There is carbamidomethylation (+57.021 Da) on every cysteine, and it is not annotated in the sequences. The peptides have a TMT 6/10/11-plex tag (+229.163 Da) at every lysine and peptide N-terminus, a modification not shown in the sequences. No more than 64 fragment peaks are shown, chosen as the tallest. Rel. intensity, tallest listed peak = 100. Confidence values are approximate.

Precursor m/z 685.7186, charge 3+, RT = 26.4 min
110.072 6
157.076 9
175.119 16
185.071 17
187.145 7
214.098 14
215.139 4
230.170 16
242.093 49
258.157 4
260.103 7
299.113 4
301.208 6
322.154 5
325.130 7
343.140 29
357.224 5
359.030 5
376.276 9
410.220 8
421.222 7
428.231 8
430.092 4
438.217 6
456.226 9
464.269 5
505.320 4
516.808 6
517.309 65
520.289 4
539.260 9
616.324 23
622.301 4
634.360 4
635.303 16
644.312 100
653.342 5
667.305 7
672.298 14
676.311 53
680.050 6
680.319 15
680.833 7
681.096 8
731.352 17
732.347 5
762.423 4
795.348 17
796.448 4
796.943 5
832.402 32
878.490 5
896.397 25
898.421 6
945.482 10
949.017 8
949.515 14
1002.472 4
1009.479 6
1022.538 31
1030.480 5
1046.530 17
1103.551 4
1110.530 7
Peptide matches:
  AYPKDPYQEEK (almost certain)
PTMs: only the fixed ones
Formula: C86[13C]12H150N17[15N]3O27
Mass error: +2.3 ppm
Matched intensity: 19%
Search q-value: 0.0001
From protein: Lysosomal acid phosphatase (Acp2, P20611)
Position in protein: 50-60
Taxon: Rattus norvegicus
Order not fixed by the main ion series: P3-D5, P6-Y7
Fragment ions: b5++ (517.309); y6+ (1022.538); tag ion (230.170); y1+ (376.276); p-NH3+++ (680.050); b1+ (301.208); b2+ (464.269); y9++ isotope (796.943); y4+ (762.423); y2+ (505.320); y3+ (634.360); y9++ (796.448)

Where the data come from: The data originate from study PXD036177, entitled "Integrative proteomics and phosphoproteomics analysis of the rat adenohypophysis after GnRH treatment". Source organism: Rattus norvegicus. The sample: material: adenohypophysis; multiplexed conditions: negative control and GnRH (gonadorelin) treated. Proteins were proteolysed with trypsin. The measurements used Q Exactive HF as the mass spectrometer and HCD for fragmentation.